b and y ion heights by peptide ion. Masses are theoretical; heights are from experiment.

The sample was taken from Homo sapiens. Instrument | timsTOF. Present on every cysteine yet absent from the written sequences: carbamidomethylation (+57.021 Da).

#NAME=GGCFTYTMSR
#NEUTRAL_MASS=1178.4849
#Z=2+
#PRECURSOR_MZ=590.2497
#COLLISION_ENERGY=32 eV
	275.081, int 28 b3
	393.191, int 21 y3
	494.239, int 100 y4
	523.197, int 15 b5
	657.302, int 35 y5
	686.260, int 30 b6
	758.350, int 58 y6
	787.308, int 28 b7
	905.419, int 73 y7
	1065.449, int 19 y8

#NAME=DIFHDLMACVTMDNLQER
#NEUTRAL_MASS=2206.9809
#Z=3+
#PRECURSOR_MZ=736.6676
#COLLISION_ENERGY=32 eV
	304.162, int 39 y2
	432.220, int 43 y3
	436.702, int 73 b7++
	453.211, int 56 y7++
	472.221, int 30 b8++
	503.735, int 73 y8++
	513.246, int 28 b4
	545.304, int 45 y4
	552.236, int 39 b9++
	601.770, int 49 b10++
	628.273, int 51 b5
	652.294, int 100 b11++
	659.347, int 37 y5
	668.803, int 73 y11++
	741.357, int 35 b6
	774.374, int 27 y6
	790.865, int 51 y13++
	848.379, int 22 y14++
	872.397, int 16 b7
	888.891, int 55 b15++
	905.415, int 49 y7
	943.434, int 31 b8
	990.442, int 19 y16++
	1006.462, int 35 y8
	1017.442, int 19 b17++
	1103.465, int 36 b9
	1105.531, int 30 y9
	1202.533, int 21 b10
	1265.561, int 14 y10
	1303.581, int 21 b11

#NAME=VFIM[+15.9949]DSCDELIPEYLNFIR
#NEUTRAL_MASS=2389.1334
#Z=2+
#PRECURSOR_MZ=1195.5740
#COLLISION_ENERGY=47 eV
	288.203, int 5 y2
	360.228, int 2 b3
	435.271, int 5 y3
	507.264, int 4 b4
	549.314, int 7 y4
	622.291, int 8 b5
	662.398, int 8 y5
	709.323, int 7 b6
	825.462, int 4 y6
	869.353, int 3 b7
	954.504, int 4 y7
	984.380, int 3 b8
	1051.557, int 100 y8
	1113.423, int 5 b9
	1164.641, int 11 y9
	1226.507, int 10 b10
	1277.725, int 1 y10
	1339.591, int 31 b11
	1406.768, int 2 y11
	1436.644, int 1 b12
	1521.795, int 1 y12
	1681.825, int 2 y13

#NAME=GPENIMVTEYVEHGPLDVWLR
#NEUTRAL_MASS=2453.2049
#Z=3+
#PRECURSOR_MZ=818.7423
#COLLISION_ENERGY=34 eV
	284.124, int 37 b3
	398.167, int 100 b4
	511.251, int 44 b5
	642.292, int 59 b6
	688.378, int 62 y5
	741.360, int 30 b7
	742.388, int 47 y12++
	806.910, int 46 y13++
	842.408, int 35 b8
	857.433, int 72 y14++
	898.515, int 40 y7
	906.968, int 66 y15++
	941.438, int 37 b17++
	955.536, int 27 y8
	971.450, int 40 b9
	972.488, int 69 y16++
	990.972, int 51 b18++
	1029.030, int 60 y17++
	1086.051, int 30 y18++
	1092.595, int 28 y9
	1150.573, int 22 y19++
	1233.582, int 38 b11
	1320.706, int 27 y11

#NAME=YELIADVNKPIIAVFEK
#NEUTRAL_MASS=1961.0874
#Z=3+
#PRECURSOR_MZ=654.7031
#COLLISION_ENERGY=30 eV
	293.113, int 100 b2
	406.197, int 58 b3
	423.224, int 20 y3
	519.281, int 36 b4
	522.292, int 49 y4
	590.318, int 51 b5
	593.329, int 49 y5
	686.895, int 64 y12++
	705.345, int 27 b6
	706.413, int 49 y6
	722.414, int 53 y13++
	778.956, int 39 y14++
	804.414, int 16 b7
	819.497, int 26 y7
	835.498, int 35 y15++
	900.019, int 49 y16++
	916.550, int 59 y8
	1044.645, int 30 y9
	1158.688, int 35 y10
	1257.757, int 33 y11

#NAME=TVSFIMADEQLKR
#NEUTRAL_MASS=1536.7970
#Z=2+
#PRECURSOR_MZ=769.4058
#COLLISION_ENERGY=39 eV
	435.224, int 87 b4
	544.357, int 36 y4
	673.399, int 36 y5
	788.426, int 52 y6
	859.463, int 69 y7
	990.504, int 55 y8
	1103.588, int 100 y9
	1337.688, int 53 y11

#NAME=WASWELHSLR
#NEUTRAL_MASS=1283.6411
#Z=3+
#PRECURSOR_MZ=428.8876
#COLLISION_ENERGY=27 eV
	256.651, int 54 y4++
	288.203, int 61 y2
	313.193, int 34 y5++
	345.156, int 17 b3
	375.235, int 31 y3
	470.754, int 67 y7++
	512.294, int 27 y4
	514.270, int 59 y8++
	549.788, int 60 y9++
	625.378, int 100 y5
	754.421, int 93 y6
	940.500, int 84 y7